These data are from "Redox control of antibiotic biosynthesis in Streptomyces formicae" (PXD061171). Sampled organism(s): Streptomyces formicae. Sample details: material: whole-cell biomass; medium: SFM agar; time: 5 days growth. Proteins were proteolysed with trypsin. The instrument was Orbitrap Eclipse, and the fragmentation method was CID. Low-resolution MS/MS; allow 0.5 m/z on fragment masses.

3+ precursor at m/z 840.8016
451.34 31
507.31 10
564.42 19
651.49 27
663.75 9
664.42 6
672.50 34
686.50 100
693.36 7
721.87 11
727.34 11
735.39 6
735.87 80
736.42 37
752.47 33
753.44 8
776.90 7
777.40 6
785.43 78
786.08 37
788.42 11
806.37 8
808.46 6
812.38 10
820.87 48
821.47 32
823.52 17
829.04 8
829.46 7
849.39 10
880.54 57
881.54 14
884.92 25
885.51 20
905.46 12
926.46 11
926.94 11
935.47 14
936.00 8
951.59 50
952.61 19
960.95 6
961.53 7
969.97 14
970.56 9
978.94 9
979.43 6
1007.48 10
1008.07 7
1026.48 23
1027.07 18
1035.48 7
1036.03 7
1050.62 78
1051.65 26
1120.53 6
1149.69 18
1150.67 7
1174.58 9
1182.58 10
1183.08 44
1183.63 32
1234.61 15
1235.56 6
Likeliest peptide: [TMTpro]-SDGEIVTNNHVVAGATSIK[TMTpro]
Conf.: very high
Also possible: -
Modified residues: a TMTpro tag on the N-terminus and a TMTpro tag on K19; Molecular formula: C96[13C]14H184N26[15N]4O36; Calculated monoisotopic mass: 2519.3841 Da; Bond coverage: 15 of 18; Protein: Putative protease (KY5_3795, A0A291QBH1); Order not fixed by the main ion series: S1-D2, G3-E4, T7-N8
Peak identities: 451.34 (y1 +K[TMTpro]); 564.42 (y2 +I); 651.49 (y3 +S); 752.47 (y4 +T); 823.52 (y5 +A); 880.54 (y6 +G); 951.59 (y7 +A); 1050.62 (y8 +V); 1149.69 (y9 +V); 808.46 (y13(2+)); 1007.48 (y17(2+)); 507.31 (b2 +[TMTpro]-SD); 693.36 (b4 +GE); 806.37 (b5 +I); 905.46 (b6 +V); 1120.53 (b8 +TN); 1234.61 (b9 +N); 686.50 (b10(2+) +H); 735.87 (b11(2+) +V); 785.43 (b12(2+) +V); 820.87 (b13(2+) +A); 884.92 (b15(2+) +GA); 935.47 (b16(2+) +T); 1035.48 (b18(2+) +SI); 788.42 (b5-H2O); 926.46 (b16-H2O(2+)); 727.34 (b11-NH3(2+) or b11-H2O(2+)); 812.38 (b13-NH3(2+) or b13-H2O(2+)); 969.97 (b17-H2O(2+) or y16-H2O(2+)); 978.94 (b17(2+) or y16(2+)); 753.44 (y4 13C); 881.54 (y6 13C); 952.61 (y7 13C); 1051.65 (y8 13C); 1150.67 (y9 13C); 1235.56 (b9 13C)